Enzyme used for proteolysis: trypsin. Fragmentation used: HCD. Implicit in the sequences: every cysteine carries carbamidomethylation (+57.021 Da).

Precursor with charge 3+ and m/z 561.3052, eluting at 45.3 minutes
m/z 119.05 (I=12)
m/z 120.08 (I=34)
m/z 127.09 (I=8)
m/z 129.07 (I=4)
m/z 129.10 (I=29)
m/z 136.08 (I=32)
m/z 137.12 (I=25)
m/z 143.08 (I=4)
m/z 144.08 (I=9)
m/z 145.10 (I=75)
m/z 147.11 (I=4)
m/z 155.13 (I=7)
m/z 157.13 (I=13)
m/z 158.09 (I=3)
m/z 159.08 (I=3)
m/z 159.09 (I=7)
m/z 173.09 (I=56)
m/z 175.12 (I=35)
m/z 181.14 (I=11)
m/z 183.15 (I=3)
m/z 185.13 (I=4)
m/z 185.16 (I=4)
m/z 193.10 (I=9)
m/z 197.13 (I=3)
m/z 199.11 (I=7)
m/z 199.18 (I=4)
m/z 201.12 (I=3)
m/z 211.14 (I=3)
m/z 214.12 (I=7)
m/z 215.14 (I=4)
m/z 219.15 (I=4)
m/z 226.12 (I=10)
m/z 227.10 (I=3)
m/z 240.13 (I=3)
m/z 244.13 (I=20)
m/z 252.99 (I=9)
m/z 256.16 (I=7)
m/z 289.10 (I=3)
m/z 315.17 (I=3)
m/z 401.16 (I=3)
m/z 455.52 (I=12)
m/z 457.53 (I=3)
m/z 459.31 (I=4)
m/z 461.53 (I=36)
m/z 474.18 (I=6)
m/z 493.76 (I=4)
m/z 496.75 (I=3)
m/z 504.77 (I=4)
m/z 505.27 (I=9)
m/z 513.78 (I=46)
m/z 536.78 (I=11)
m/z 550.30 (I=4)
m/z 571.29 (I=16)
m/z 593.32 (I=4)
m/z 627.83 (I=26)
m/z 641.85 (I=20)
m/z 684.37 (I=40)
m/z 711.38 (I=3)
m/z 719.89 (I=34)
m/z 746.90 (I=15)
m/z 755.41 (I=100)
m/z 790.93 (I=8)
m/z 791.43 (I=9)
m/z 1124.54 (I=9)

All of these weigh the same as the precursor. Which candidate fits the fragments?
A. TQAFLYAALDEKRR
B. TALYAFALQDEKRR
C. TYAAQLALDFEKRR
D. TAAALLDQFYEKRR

Choice D (TAAALLDQFYEKRR).

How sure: secure
Annotated peaks:
ion	m/z
imm F	120.08
imm Y	136.08
int(AA)	143.08
a2	145.10
int(AL-CO)	157.13
y1-NH3	158.09
b2	173.09
y1	175.12
int(AL)	185.13
int(AAA)	214.12
b3-H2O	226.12
b3	244.13
int(AAL)	256.16
b4	315.17
y3	459.31
y7-H2O 2+	504.77
y7-NH3 2+	505.27
y7 2+	513.78
y8 2+	571.29
y9 2+	627.83
y10 2+	684.37
y11-NH3 2+	711.38
y11 2+	719.89
y12-NH3 2+	746.90
y12 2+	755.41
y13 2+	790.93
y13 2+ isotope	791.43
y8-NH3	1124.54